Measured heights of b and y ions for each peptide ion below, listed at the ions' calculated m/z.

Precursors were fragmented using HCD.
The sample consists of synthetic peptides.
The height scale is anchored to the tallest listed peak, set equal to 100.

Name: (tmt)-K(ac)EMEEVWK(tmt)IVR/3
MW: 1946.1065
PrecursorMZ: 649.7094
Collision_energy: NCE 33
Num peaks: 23
175.119 100 y1+
274.187 6 y2+
372.768 5 y4++
387.271 6 y3+
395.204 5 b4++
400.276 23 b1+
459.726 6 b5++
465.808 13 y5++
509.260 7 b6++
515.342 97 y6++
529.318 24 b2+
579.863 51 y7++
660.359 17 b3+
709.905 27 y9++
744.529 8 y4+
774.426 31 y10++
780.928 67 b8++
789.401 37 b4+
837.470 45 b9++
887.005 75 b10++
918.444 48 b5+
930.609 8 y5+
1017.512 16 b6+

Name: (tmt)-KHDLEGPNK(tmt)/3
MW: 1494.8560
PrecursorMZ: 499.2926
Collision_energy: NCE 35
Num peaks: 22
248.166 22 b2++
294.189 14 y3++
305.679 100 b3++
322.700 5 y4++
362.221 22 b4++
376.276 12 y1+
426.742 27 b5++
443.763 2 y6++
455.253 15 b6++
490.319 9 y2+
495.324 9 b2+
560.801 1 b8++
569.806 1 y8++
587.371 22 y3+
610.351 9 b3+
644.393 45 y4+
723.435 2 b4+
773.435 15 y5+
852.478 4 b5+
886.520 3 y6+
909.499 3 b6+
1001.547 3 y7+

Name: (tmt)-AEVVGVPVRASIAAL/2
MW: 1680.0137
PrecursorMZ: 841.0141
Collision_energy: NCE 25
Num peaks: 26
132.102 1 y1+
203.139 3 y2+
274.176 2 y3+
301.207 20 b1+
387.260 1 y4+
430.250 40 b2+
529.318 38 b3+
568.853 11 b9++
604.372 3 b10++
628.387 27 b4+
647.888 6 b11++
685.408 13 b5+
690.914 2 y14++
701.430 3 y7+
704.430 24 b12++
739.948 50 b13++
775.467 77 b14++
784.477 100 b6+
897.552 40 y9+
980.598 2 b8+
996.620 3 y10+
1053.641 23 y11+
1152.710 17 y12+
1251.778 12 y13+
1380.821 7 y14+
1407.852 1 b12+

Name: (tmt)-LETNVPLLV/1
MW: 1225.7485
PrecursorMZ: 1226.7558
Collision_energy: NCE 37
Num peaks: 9
231.170 3 y2+
343.254 18 b1+
441.307 2 y4+
472.297 29 b2+
573.345 27 b3+
687.387 100 b4+
786.456 23 b5+
883.509 3 b6+
996.593 3 b7+

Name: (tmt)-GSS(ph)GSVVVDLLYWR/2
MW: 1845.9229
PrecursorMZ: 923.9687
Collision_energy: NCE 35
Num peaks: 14
175.119 41 y1+
287.192 18 b1+
361.198 9 y2+
374.224 14 b2+
524.262 9 y3+
637.346 5 y4+
750.430 100 y5+
784.344 5 b6+
964.525 11 y7+
1063.594 9 y8+
1097.508 12 b9+
1162.662 4 y9+
1210.592 4 b10+
1306.715 23 y11+

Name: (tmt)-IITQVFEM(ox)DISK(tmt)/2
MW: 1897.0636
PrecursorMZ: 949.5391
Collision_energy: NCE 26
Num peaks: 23
343.254 87 b1+
376.276 34 y1+
456.338 78 b2+
463.308 48 y2+
557.386 39 b3+
576.392 100 y3+
685.445 50 b4+
691.419 15 y4+
778.416 9 y11++
784.513 83 b5+
838.454 24 y5+
931.581 37 b6+
967.497 24 y6+
1060.624 31 b7+
1114.565 65 y7+
1207.659 10 b8+
1213.634 30 y8+
1322.686 49 b9+
1341.692 19 y9+
1435.770 21 b10+
1442.740 44 y10+
1522.802 10 b11+
1555.824 38 y11+

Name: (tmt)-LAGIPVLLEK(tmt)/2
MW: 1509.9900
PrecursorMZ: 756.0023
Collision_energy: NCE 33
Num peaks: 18
343.254 40 b1+
376.276 33 y1+
414.291 27 b2+
464.307 4 y6++
471.313 50 b3+
505.318 16 y2+
584.397 100 b4+
618.402 12 y3+
731.486 7 y4+
780.518 5 b6+
830.555 1 y5+
893.602 3 b7+
927.608 46 y6+
1006.686 2 b8+
1040.692 1 y7+
1097.713 3 y8+
1135.729 1 b9+
1168.750 2 y9+

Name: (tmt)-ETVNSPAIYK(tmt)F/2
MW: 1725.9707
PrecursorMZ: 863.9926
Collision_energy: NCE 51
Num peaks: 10
359.213 100 b1+
460.260 81 b2+
523.344 12 y2+
559.329 30 b3+
673.372 38 b4+
686.407 7 y3+
760.404 17 b5+
799.492 2 y4+
857.457 2 b6+
928.494 2 b7+

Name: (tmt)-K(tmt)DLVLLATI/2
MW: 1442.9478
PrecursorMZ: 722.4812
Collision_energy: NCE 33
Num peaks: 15
132.102 2 y1+
233.150 16 y2+
304.187 2 y3+
457.807 35 b4++
514.349 86 b5++
570.891 100 b6++
587.428 1 b1+
606.410 93 b7++
656.934 28 b8++
702.455 3 b2+
815.539 2 b3+
914.608 5 b4+
1027.692 6 b5+
1140.776 4 b6+
1211.813 3 b7+